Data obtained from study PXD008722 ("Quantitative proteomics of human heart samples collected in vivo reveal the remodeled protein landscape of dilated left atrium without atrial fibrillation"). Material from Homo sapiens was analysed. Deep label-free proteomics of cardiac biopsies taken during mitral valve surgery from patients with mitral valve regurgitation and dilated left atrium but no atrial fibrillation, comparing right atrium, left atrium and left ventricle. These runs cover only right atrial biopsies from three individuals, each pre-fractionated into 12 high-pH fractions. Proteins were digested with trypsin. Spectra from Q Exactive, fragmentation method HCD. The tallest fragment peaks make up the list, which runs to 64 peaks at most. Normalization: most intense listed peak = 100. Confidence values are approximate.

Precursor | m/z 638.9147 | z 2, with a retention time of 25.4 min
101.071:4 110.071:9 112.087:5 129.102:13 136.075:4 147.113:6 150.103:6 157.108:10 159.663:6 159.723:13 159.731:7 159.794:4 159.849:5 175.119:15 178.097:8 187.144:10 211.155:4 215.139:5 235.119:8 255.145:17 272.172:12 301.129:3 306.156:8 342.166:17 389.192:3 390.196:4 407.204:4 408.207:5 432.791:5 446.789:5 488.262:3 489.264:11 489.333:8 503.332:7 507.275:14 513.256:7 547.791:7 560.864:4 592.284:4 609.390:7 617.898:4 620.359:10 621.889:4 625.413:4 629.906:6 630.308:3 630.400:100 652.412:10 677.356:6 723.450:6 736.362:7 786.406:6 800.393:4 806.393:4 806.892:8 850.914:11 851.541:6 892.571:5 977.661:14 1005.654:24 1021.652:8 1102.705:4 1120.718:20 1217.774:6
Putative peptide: RVGLKAPGIIPR
Probability: 99%
Modified residues: none | Chemical formula: C58H105N19O13 | Calculated monoisotopic mass: 1275.8139 Da | Precursor error: +0.7 ppm | Share of listed intensity explained: 49% | Protein: ATP synthase F(1) complex subunit alpha, mitochondrial (ATP5F1A, P25705) | Protein's organism: Homo sapiens | Precursor neutral mass: 1275.815 Da
Fragment ions:
101.071 4 none
110.071 9 none
112.087 5 Imm-R-NH3
129.102 13 none
136.075 4 none
147.113 6 none
150.103 6 none
157.108 10 y1-H2O
159.663 6 none
159.723 13 none
159.731 7 none
159.794 4 none
159.849 5 none
175.119 15 y1
178.097 8 none
187.144 10 none
211.155 4 none
215.139 5 none
235.119 8 none
255.145 17 y2-NH3
272.172 12 y2
301.129 3 none
306.156 8 none
342.166 17 none
389.192 3 none
390.196 4 none
407.204 4 none
408.207 5 none
432.791 5 none
446.789 5 b9²⁺
488.262 3 none
489.264 11 none
489.333 8 none
503.332 7 b10²⁺
507.275 14 none
513.256 7 none
547.791 7 none
560.864 4 y11²⁺
592.284 4 none
609.390 7 none
617.898 4 none
620.359 10 none
621.889 4 none
625.413 4 b6
629.906 6 precursor-H2O²⁺
630.308 3 none
630.400 100 precursor-NH3²⁺
652.412 10 y6
677.356 6 none
723.450 6 y7
736.362 7 none
786.406 6 none
800.393 4 none
806.393 4 none
806.892 8 none
850.914 11 none
851.541 6 y8
892.571 5 b9
977.661 14 a10
1005.654 24 b10
1021.652 8 y10
1102.705 4 b11
1120.718 20 y11
1217.774 6 none